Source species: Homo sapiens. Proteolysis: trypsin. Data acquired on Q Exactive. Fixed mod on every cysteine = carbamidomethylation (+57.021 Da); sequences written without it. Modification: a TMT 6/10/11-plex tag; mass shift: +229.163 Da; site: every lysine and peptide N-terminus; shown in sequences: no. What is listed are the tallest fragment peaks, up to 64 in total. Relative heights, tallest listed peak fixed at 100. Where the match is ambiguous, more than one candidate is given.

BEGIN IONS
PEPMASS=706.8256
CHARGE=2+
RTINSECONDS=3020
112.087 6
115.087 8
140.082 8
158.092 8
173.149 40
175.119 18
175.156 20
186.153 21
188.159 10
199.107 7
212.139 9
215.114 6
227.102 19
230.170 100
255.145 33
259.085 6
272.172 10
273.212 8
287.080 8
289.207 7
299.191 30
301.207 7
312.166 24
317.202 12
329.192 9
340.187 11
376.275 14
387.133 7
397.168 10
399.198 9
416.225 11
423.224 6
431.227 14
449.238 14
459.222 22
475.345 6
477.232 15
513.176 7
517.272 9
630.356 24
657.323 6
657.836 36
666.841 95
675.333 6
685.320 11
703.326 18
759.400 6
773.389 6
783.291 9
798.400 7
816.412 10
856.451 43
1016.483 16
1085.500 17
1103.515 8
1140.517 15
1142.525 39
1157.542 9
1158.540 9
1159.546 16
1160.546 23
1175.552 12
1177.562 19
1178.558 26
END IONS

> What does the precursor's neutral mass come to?
The value is 1411.637 Da, the product of (m/z − 1.00728) and 2.

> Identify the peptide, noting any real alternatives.
1) S(ph)CPELTSGPR - confident, 99%

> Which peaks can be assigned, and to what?
intact tag at 230.170; y8+ at 856.451; parent-H3PO4++ at 657.836; y2-NH3+ at 255.145; y6+ at 630.356; y3-NH3+ at 312.166; b2-H3PO4+ at 459.222; y1+ at 175.119; y9+ at 1016.483; b4-H3PO4+ at 685.320; int(PEL) at 340.187; y4+ at 416.225; b1+ at 397.168; y2+ at 272.172; y5+ at 517.272; y4-NH3+ at 399.198; y3+ at 329.192; b4+ at 783.291; y1-NH3+ at 158.092; int(CPE) at 387.133; b5-H3PO4+ at 798.400; imm R-NH3 at 112.087; y7+ at 759.400